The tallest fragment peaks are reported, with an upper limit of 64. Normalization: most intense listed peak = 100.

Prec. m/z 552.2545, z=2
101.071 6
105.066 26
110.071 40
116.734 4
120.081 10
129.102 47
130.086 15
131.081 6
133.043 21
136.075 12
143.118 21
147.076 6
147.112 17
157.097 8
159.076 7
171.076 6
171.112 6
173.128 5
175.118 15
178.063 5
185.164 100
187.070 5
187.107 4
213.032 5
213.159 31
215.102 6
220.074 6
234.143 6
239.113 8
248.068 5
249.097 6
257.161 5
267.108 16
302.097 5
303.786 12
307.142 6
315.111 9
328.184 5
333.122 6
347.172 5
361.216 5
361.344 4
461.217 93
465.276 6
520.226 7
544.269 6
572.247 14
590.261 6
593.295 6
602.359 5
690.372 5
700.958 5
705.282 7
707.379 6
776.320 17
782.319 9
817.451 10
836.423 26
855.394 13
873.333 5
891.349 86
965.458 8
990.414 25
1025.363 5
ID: IVDADEPGC(+57.02)K
Estimated probability: 0.99
Modifications: carbamidomethylation on C9
Monoisotopic mass: 1102.4965 Da
Neutral mass: 1102.494 Da
Residues whose order the peaks leave open: P7-G8
Identified fragments: 129.10: y1-H2O | 130.09: y1-NH3 | 133.04: imm(C(cam)) | 147.11: y1 | 159.08: int(DA-CO) | 185.16: a2 | 187.07: int(DA) | 187.11: int(VD-CO) | 213.16: b2 | 215.10: int(VD) | 302.10: int(DAD) | 307.14: y2 | 315.11: int(PGC(+57.02)) | 328.18: b3 | 461.22: y4 | 572.25: y5-H2O | 590.26: y5 | 705.28: y6 | 776.32: y7 | 873.33: y8-H2O | 891.35: y8 | 990.41: y9

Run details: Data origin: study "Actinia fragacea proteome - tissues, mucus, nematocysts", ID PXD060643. This one is from Actinia fragacea. Sample details: extract: SDT buffer protein extract, trypsin digest. Proteolytic enzyme: trypsin. Setup: Q Exactive HF, HCD.